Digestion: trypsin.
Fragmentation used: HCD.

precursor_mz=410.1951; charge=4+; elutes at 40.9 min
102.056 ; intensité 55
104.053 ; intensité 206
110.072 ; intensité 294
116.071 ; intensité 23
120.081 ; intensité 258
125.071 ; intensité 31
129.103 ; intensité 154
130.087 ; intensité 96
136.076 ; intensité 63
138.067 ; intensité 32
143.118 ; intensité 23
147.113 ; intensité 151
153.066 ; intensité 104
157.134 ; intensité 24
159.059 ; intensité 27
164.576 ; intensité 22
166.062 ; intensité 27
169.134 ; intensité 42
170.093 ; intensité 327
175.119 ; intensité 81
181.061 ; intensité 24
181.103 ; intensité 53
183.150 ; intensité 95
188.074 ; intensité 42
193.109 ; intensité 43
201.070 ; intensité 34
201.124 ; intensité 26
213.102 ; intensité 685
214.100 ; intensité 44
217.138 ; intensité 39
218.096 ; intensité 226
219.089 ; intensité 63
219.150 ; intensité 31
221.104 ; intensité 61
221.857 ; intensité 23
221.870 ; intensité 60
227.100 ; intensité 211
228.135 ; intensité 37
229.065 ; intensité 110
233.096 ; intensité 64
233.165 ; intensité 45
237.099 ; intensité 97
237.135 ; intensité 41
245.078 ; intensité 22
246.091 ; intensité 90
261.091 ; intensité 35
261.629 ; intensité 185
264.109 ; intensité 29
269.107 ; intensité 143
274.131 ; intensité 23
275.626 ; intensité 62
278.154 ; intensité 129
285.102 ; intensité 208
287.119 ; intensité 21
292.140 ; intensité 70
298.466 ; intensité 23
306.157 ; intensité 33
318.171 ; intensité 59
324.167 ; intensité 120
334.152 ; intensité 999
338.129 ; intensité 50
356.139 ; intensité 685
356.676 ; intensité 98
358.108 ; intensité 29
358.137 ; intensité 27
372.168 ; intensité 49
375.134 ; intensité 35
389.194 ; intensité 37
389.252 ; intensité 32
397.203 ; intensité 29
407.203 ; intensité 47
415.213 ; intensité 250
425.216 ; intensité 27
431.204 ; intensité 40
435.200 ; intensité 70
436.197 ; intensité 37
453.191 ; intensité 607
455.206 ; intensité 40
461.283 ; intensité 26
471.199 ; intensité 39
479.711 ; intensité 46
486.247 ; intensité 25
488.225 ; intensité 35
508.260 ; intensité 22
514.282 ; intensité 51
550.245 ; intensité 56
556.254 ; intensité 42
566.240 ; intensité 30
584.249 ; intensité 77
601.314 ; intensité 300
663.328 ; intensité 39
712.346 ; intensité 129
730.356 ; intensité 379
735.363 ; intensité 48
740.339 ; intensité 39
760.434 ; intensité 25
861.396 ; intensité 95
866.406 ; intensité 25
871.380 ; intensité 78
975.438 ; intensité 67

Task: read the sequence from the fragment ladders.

Neutral precursor mass: 1636.751 Da, from m/z 410.1951 at charge 4+.

y series, C-terminal residue first, counted from water plus a proton (19.018):
y1 147.113: +128.095 = K
y2 278.154: +131.041 = M
y3 415.213: +137.059 = H
y4 514.282: +99.069 = V
y5 601.314: +87.032 = S
y6 730.356: +129.042 = E
y7 861.396: +131.040 = M
y8 975.438: +114.042 = N
Gap from the last y ion to MH+: 662.32 = a gap, not read here

b fragments, read from the N-terminus, starting with one proton (1.007):
b2 285.102: +284.095 = a gap that may be H + M(+15.99) (this step gives no order)
b3 356.139: +71.037 = A
b4 453.191: +97.052 = P
b5 550.245: +97.054 = P
b6 663.328: +113.083 = L/I

Putting the steps together: {284.095}APPLNMESVHMK. This is not a full sequence. I and L are not distinguished.

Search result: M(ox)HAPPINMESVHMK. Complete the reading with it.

M(ox)H accounts for the 284.095 gap (calc. 284.094).
Calculated mass 1636.752 Da; observed 1636.751 Da.

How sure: 0.99
Fragment annotation: 147.113 is y1, 278.154 is y2, 415.213 is y3, 514.282 is y4, 601.314 is y5, 730.356 is y6, 861.396 is y7, 431.204 is y7(2+), 975.438 is y8, 488.225 is y8(2+), 285.102 is b2, 356.139 is b3, 453.191 is b4, 227.100 is b4(2+), 550.245 is b5, 275.626 is b5(2+), 663.328 is b6, 389.194 is b7(2+), 129.103 is y1-18, 130.087 is y1-17, 397.203 is y3-18, 712.346 is y6-18, 356.676 is y6-18(2+), 479.711 is y8-17(2+), 221.104 is b2-64, 292.140 is b3-64, 338.129 is b3-18, 218.096 is b4-18(2+), 486.247 is b5-64, 228.135 is IN internal, 233.096 is ME-28 internal, 237.135 is VH internal, 246.091 is NM internal, 261.091 is ME internal, 269.107 is HM internal, 306.157 is HAP internal, 324.167 is SVH internal, 375.134 is NME internal, 455.206 is SVHM internal, 102.056 is imm(E), 104.053 is imm(M), 110.072 is imm(H)